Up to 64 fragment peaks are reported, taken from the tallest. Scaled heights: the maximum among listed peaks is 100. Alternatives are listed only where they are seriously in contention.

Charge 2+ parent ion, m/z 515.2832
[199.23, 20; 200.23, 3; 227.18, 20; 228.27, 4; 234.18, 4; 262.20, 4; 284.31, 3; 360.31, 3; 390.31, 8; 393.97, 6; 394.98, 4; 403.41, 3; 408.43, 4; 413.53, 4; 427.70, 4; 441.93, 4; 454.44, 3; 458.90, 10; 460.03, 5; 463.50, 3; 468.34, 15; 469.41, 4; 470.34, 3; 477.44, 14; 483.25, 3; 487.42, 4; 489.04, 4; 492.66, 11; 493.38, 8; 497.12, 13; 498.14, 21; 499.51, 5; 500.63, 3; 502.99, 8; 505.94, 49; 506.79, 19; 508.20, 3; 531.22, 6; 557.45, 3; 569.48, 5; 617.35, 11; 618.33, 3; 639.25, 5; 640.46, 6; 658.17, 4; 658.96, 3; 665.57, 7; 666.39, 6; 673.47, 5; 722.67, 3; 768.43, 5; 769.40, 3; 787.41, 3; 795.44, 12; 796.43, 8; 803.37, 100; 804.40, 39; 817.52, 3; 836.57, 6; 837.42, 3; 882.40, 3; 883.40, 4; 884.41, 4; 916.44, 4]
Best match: LLGENIQDK 99%
Monoisotopic mass: 1028.5502 Da
Precursor error: +1.6 ppm
Share of listed intensity explained: 51%
Precursor neutral mass: 1028.552 Da
Residues the ladder does not order: N5-I6
Peak assignments: {"y7": 803.37, "prec-H2O²⁺": 505.94, "y7 13C": 804.40, "a2": 199.23, "b2": 227.18, "y5": 617.35, "y8²⁺": 458.90, "y3": 390.31, "b6": 640.46, "b7": 768.43, "y8": 916.44, "y2": 262.20, "b8": 883.40, "b3": 284.31, "y5 13C": 618.33, "b7 13C": 769.40}

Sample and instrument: The study covers Bathymodiolus thermophilus and Bathymodiolus azoricus. Recorded for this sample: material: gill tissue. Enzyme: trypsin. Expect fragment mass errors of up to 0.5 m/z.